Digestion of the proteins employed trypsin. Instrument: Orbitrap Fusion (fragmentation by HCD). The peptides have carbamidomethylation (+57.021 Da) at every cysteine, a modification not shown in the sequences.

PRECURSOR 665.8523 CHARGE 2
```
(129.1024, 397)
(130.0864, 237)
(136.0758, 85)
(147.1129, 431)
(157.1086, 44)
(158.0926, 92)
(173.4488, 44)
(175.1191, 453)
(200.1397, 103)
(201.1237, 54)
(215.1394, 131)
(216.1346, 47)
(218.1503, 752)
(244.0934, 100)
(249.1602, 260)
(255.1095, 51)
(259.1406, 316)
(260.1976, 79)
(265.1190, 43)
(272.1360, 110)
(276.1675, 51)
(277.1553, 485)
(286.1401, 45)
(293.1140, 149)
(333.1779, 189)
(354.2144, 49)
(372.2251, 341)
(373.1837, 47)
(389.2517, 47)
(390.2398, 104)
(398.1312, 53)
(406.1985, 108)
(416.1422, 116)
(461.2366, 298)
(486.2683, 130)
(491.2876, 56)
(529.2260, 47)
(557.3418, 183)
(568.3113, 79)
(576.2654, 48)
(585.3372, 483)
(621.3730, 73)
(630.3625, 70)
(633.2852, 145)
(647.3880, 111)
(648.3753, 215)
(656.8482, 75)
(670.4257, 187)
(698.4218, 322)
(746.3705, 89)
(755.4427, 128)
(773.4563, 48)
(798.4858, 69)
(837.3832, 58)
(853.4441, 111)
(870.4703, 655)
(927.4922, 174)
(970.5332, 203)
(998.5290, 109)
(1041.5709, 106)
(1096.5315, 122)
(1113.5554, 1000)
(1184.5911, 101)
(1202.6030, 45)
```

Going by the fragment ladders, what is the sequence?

The precursor, m/z 665.8523 with charge state 2+, has neutral mass 1329.690 Da.

y series, reading in from the C-terminus, initial value water plus a proton (19.018):
y1 147.1129: +128.0951 = K
y2 218.1503: +71.0374 = A
y3 333.1779: +115.0276 = D
y ion 461.2366: +128.0587 = possibly Q, or A + G (order not shown)
y ion 576.2654: +115.0288 = a mass that would fit D
y ion 633.2852: +57.0198 = G
y ion 746.3705: +113.0853 = L/I
Step from the final y ion to the whole peptide (MH+): 584.33 = a gap (residues unknown)

From the N-terminus, the b series, with one proton (1.007) as its origin:
b2 272.1360: +271.1287 = possibly D + R (order not shown)
b3 373.1837: +101.0477 = T
b4 486.2683: +113.0846 = L/I
b5 585.3372: +99.0689 = V
b6 698.4218: +113.0846 = L/I
b7 755.4427: +57.0209 = G
b8 870.4703: +115.0276 = a mass that would fit D
b9 927.4922: +57.0219 = G
b10 998.5290: +71.0368 = A
b11 1113.5554: +115.0264 = D
b12 1184.5911: +71.0357 = A
MH+ - H2O - last b ion: 128.10 = K

Putting the steps together: <271.1287>TLVLG<115.0276>GADAK. This is not a full sequence. L = Leu or Ile.

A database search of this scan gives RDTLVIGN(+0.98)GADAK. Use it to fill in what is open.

271.1287 Da is RD, whose residues add up to 271.128.
115.0276 Da is N(+0.98), whose residues add up to 115.027.
The peptide's calculated mass is 1329.689 Da.

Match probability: 99%
Explained peaks: {"129.1024": "y(1)-H2O", "130.0864": "y(1)-NH3", "147.1129": "y(1)", "200.1397": "y(2)-H2O", "201.1237": "y(2)-NH3", "215.1394": "TL internal", "218.1503": "y(2)", "244.0934": "N(+0.98)GA internal", "255.1095": "b(2)-NH3", "272.1360": "b(2)", "286.1401": "IGN(+0.98) internal", "333.1779": "y(3)", "373.1837": "b(3)", "461.2366": "y(5)", "486.2683": "b(4)", "557.3418": "a(5)", "568.3113": "b(5)-NH3", "576.2654": "y(6)", "585.3372": "b(5)", "633.2852": "y(7)", "656.8482": "p-H2O²⁺", "670.4257": "a(6)", "698.4218": "b(6)", "746.3705": "y(8)", "755.4427": "b(7)", "853.4441": "b(8)-NH3", "870.4703": "b(8)", "927.4922": "b(9)", "970.5332": "a(10)", "998.5290": "b(10)", "1096.5315": "b(11)-NH3", "1113.5554": "b(11)", "1184.5911": "b(12)"}